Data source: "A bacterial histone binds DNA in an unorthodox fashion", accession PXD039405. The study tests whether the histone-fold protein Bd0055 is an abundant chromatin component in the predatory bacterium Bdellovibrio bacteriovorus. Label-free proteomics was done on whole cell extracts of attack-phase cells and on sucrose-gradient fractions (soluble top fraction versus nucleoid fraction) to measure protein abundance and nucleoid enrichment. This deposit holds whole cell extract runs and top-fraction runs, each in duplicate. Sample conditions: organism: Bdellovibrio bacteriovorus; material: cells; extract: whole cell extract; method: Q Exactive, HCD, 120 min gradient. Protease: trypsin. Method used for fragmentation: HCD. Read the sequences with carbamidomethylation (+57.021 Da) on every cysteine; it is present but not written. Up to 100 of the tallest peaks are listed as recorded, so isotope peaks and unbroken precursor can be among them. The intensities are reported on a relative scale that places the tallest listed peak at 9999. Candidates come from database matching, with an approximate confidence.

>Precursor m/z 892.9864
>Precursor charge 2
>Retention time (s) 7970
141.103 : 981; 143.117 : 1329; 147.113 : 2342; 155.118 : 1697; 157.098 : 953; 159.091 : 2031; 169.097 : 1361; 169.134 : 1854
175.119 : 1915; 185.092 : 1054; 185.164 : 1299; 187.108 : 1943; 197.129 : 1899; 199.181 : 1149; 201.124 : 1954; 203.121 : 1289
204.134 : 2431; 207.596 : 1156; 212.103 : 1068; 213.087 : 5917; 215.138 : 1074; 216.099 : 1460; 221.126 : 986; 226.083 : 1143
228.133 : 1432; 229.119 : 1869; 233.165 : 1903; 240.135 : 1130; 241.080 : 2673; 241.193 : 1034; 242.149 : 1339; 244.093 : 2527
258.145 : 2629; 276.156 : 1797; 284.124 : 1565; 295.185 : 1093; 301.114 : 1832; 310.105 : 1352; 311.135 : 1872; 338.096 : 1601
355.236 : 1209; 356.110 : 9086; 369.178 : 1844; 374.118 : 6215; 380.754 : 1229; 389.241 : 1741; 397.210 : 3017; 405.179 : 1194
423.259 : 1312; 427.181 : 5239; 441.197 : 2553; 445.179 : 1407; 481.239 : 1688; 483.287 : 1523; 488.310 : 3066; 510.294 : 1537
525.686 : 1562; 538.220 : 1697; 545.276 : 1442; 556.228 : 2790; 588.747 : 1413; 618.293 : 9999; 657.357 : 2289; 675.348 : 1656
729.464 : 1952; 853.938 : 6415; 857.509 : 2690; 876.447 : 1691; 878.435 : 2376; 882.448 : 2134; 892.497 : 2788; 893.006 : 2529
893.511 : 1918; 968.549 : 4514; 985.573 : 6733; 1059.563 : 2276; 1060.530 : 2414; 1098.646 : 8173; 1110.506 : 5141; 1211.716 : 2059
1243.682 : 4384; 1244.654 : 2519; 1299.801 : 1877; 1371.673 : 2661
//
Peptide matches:
1. EEDLSLLQQAAVVIEK: 99%
Chemical formula: C78H133N19O28
Share of listed intensity explained: 30%
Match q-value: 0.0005
Taxon: Bdellovibrio bacteriovorus
Measured neutral mass: 1783.958 Da
Residues the ladder does not order: E1-D3, L4-S5, A10-V12
Peak identities: y1 at 147.113, b2-H2O at 241.080, int(AAV) at 242.149, y2-H2O at 258.145, y2 at 276.156, int(LLQ) at 355.236, b3-H2O at 356.110, b3 at 374.118, y3 at 389.241, y4 at 488.310, b5-H2O at 556.228, y7 at 729.464, y8 at 857.509, y9-NH3 at 968.549, y9 at 985.573, y10 at 1098.646, y11 at 1211.716
Apparently also in the isolation window: LPGELFISMAPDVGTSTNLNPAMDGK/3 at m/z 892.44, with y2 at 204.134, b4 at 397.210, b5 at 510.294, y6 at 618.293, b6 at 657.357, b10 at 1059.563